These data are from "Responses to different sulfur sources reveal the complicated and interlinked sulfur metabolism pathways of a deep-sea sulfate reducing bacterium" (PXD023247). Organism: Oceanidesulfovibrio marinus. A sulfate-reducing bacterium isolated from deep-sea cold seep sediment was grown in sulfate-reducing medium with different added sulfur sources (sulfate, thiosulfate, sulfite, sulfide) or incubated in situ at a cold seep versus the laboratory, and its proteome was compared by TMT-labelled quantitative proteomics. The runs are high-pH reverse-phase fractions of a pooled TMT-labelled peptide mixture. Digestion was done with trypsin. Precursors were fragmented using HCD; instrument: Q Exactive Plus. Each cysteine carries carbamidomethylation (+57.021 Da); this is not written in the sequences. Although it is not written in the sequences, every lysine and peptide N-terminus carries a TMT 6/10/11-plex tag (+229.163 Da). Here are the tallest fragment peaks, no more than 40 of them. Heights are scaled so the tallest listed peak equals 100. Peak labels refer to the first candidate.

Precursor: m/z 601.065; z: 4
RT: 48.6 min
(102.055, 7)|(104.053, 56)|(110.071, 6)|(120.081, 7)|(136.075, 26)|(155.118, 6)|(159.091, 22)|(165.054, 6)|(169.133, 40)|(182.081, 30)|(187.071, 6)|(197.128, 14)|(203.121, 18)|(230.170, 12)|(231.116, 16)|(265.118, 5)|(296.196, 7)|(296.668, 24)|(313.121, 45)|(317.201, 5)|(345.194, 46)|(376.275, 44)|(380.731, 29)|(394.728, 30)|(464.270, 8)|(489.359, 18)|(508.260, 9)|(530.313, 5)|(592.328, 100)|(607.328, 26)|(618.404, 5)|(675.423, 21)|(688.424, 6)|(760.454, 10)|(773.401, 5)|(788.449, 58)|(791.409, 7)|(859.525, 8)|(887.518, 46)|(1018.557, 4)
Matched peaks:
| m/z | ion |
|---|---|
| 102.06 | imm. E |
| 136.08 | imm. Y |
| 159.09 | imm. W |
| 230.17 | cleaved tag |
| 317.20 | a1 |
| 345.19 | b1 |
| 376.28 | y1 |
| 489.36 | y2 |
| 508.26 | b2 |
| 607.33 | b3 |
| 618.40 | y3 |
| 675.42 | y4 |
| 773.40 | b5-H2O |
| 791.41 | b5 |
Putative peptide: DYVPSWAGYETEVGEIK - very high
Modified residues: only the fixed ones
Chemical formula: C105[13C]8H167N21[15N]2O34
Calculated mass: 2400.2255 Da
Share of listed intensity explained: 30%
Cleavages seen: 8 of 16
Neutral mass: 2400.231 Da
Residues whose order the peaks leave open: P4-S5, W6-V13